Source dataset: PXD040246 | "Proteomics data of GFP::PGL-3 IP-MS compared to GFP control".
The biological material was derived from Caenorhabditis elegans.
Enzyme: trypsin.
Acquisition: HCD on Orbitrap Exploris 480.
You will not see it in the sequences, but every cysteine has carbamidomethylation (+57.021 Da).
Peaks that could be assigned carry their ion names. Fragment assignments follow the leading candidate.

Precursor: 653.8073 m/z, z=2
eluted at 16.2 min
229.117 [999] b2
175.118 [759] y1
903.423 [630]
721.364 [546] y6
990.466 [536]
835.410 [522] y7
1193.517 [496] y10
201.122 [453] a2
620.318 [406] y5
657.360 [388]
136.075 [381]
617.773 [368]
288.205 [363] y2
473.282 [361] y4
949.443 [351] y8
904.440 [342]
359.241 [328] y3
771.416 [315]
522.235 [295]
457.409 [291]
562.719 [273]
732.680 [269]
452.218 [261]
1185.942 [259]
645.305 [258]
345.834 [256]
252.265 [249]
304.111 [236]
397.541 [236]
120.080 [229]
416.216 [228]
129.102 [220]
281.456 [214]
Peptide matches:
* LDENNTM(+15.99)NAIR (0.99)
PTMs: oxidation on M7 | Theoretical neutral mass: 1305.5983 Da | Precursor error: +1.3 ppm | Intensity explained: 45% | Taxon: Caenorhabditis elegans | Neutral mass: 1305.600 Da